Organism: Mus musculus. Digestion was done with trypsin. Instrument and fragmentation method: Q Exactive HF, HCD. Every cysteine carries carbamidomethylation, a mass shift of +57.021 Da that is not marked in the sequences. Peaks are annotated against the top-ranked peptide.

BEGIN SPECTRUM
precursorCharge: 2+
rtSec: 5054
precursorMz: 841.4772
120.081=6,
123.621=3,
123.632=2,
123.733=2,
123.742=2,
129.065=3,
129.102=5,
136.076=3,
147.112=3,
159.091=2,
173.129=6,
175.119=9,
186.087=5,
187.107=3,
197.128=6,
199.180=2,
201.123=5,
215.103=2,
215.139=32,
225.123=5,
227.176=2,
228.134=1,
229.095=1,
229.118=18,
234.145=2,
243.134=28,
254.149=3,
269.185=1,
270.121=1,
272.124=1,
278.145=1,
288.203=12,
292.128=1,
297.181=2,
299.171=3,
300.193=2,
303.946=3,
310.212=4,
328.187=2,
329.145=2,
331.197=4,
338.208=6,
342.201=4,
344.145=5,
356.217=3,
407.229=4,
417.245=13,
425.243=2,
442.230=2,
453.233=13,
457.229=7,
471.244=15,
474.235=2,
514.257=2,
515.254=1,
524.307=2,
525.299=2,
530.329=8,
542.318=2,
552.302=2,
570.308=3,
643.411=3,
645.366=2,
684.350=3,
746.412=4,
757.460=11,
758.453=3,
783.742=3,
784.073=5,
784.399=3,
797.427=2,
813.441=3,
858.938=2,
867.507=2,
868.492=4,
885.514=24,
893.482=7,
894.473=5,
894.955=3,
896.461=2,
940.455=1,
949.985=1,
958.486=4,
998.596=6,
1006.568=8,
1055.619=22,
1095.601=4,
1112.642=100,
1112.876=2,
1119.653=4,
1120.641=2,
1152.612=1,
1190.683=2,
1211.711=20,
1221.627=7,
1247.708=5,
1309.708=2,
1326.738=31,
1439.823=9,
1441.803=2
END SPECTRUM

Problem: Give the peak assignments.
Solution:
y1+ 175.119
DV-CO internal 187.107
II-CO internal 199.180
ID-CO internal 201.123
DV internal 215.103
a2+ 215.139
b2-H2O+ 225.123
II internal 227.176
NL internal 228.134
ID internal 229.118
b2+ 243.134
DVG internal 272.124
y2+ 288.203
GIQ internal 299.171
IDV internal 328.187
DVGG internal 329.145
b3-H2O+ 338.208
IID internal 342.201
b3+ 356.217
y3+ 417.245
b4-H2O+ 453.233
b4+ 471.244
y4+ 530.329
a5+ 542.318
b5-H2O+ 552.302
b5+ 570.308
y5+ 643.411
b7+ 684.350
y6+ 757.460
y7-H2O+ 867.507
y7-NH3+ 868.492
y7+ 885.514
y8+ 998.596
y9+ 1055.619
y10+ 1112.642
b11+ 1152.612
y11+ 1211.711
b12-H2O+ 1247.708
y12-NH3+ 1309.708
y12+ 1326.738
y13+ 1439.823

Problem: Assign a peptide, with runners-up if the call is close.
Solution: EIIDVGGIQNLIELR, 0.99

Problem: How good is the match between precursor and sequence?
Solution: A theoretical m/z of 841.4778 puts the error at -0.7 ppm.